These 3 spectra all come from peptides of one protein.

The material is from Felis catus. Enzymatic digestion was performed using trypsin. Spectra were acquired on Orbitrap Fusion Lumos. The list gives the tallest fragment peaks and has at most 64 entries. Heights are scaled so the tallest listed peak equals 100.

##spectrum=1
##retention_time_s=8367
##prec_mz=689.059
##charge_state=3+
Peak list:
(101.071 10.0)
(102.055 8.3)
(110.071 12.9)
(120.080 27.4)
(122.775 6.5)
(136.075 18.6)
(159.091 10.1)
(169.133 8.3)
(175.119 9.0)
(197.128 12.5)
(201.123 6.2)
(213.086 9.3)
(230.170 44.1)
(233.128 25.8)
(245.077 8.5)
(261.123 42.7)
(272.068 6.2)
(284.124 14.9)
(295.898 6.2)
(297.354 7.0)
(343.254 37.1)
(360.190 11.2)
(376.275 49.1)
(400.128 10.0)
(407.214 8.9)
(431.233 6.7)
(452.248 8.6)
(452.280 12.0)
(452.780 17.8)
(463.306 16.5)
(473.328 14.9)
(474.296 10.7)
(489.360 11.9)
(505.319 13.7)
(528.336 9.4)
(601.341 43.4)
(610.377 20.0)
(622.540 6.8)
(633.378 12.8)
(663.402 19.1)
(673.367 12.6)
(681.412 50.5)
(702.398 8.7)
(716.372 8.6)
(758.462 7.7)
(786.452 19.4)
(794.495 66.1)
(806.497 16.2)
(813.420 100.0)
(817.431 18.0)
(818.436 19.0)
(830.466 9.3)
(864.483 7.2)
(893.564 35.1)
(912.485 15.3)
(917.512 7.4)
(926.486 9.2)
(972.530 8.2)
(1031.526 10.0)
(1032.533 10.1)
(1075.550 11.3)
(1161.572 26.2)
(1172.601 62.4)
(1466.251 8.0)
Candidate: [TMT6plex]-LPPGSLVPYVPDAVGQAR, probability 99%
Peak labels: {"101.071": "immonium Q", "136.075": "immonium Y", "169.133": "int. VP-CO", "175.119": "y1", "197.128": "int. VP", "201.123": "int. SL", "213.086": "int. PD", "230.170": "whole tag", "233.128": "int. PY-CO", "261.123": "int. PY", "284.124": "int. PDA", "343.254": "b1", "360.190": "int. VPY", "407.214": "y8²⁺", "431.233": "y4", "452.248": "int. PPGSL", "601.341": "y6", "663.402": "b5-H2O", "681.412": "b5", "716.372": "y7", "794.495": "b6", "813.420": "y8", "893.564": "b7", "912.485": "y9", "1075.550": "y10", "1172.601": "y11"}

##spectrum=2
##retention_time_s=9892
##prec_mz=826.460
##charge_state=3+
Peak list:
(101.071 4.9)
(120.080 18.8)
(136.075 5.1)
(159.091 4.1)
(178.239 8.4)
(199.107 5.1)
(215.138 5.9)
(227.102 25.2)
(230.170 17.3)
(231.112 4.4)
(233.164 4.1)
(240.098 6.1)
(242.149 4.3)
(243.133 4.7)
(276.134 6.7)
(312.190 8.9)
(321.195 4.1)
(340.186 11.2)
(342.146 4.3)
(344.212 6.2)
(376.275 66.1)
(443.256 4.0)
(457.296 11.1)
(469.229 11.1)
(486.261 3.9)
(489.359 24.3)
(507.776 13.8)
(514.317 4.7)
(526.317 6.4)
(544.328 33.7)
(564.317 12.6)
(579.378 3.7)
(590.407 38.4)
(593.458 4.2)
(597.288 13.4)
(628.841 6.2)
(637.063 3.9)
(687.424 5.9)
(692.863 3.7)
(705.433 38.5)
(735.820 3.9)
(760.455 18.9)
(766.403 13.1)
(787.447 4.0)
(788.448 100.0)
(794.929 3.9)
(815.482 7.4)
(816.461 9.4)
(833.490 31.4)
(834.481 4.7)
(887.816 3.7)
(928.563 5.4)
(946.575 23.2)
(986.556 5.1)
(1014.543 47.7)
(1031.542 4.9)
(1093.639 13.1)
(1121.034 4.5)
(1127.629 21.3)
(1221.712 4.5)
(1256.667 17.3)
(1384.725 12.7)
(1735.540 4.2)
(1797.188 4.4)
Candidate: [TMT6plex]-NISPFPELEQFLQDTIK[TMT6plex], probability 99%
Peak labels: {"101.071": "immonium Q", "120.080": "immonium F", "199.107": "int. PE-CO", "215.138": "int. TI", "227.102": "int. PE", "230.170": "whole tag", "242.149": "int. LQ", "243.133": "int. EL", "276.134": "int. QF", "340.186": "int. PEL", "344.212": "b1", "376.275": "y1", "457.296": "b2", "469.229": "int. PELE", "489.359": "y2", "526.317": "b3-H2O", "544.328": "b3", "590.407": "y3", "597.288": "int. PELEQ", "687.424": "y4-H2O", "705.433": "y4", "760.455": "a5", "788.448": "b5", "815.482": "y5-H2O", "816.461": "y5-NH3", "833.490": "y5", "928.563": "y6-H2O", "946.575": "y6", "1014.543": "b7", "1093.639": "y7", "1127.629": "b8", "1256.667": "b9", "1384.725": "b10"}

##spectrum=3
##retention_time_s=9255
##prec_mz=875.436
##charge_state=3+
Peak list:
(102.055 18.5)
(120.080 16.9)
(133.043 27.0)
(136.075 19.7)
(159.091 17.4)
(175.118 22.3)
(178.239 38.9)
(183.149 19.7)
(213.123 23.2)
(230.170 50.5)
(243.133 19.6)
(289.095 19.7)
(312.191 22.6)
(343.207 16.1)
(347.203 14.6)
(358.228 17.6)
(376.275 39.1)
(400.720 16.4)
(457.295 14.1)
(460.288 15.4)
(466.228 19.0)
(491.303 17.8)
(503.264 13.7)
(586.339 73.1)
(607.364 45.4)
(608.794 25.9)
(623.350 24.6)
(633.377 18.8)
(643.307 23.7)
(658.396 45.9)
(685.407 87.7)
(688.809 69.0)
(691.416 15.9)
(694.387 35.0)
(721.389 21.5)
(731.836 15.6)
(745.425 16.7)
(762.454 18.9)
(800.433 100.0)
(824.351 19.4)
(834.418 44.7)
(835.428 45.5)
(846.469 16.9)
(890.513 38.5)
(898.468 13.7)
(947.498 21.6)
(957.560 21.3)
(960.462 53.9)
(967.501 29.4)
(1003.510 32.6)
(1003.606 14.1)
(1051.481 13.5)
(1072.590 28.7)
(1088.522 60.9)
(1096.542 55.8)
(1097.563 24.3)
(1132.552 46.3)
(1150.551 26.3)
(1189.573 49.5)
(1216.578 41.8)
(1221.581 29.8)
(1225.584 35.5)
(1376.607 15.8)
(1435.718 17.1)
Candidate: [TMT6plex]-LSLDSEEEGPLEEC[Carbamidomethyl]LAYLTAR, probability 99%
Peak labels: {"102.055": "immonium E", "133.043": "immonium C(cam)", "136.075": "immonium Y", "175.118": "y1", "230.170": "whole tag", "347.203": "y3", "460.288": "y4", "623.350": "y5", "658.396": "b4", "694.387": "y6", "745.425": "b5", "967.501": "y8", "1003.510": "b7", "1096.542": "y9", "1132.552": "b8", "1189.573": "b9", "1225.584": "y10", "1435.718": "y12"}
Probably mixed in: [TMT6plex]-FC[Carbamidomethyl]ALNWEDQSVAVLATVDK[TMT6plex] [z=3] - y1 376.275, y2 491.303, y4 691.416, b4 721.389, y5 762.454, b5 835.428, b7 1150.551

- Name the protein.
  FAD synthase (FLAD1, A0ABI7YX31).

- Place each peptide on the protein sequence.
  LSLDSEEEGPLEECLAYLTAR (240-260), LPPGSLVPYVPDAVGQAR (261-278), NISPFPELEQFLQDTIK (353-369).

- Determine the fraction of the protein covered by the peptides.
  The covered part amounts to 56 of 502 residues (11%).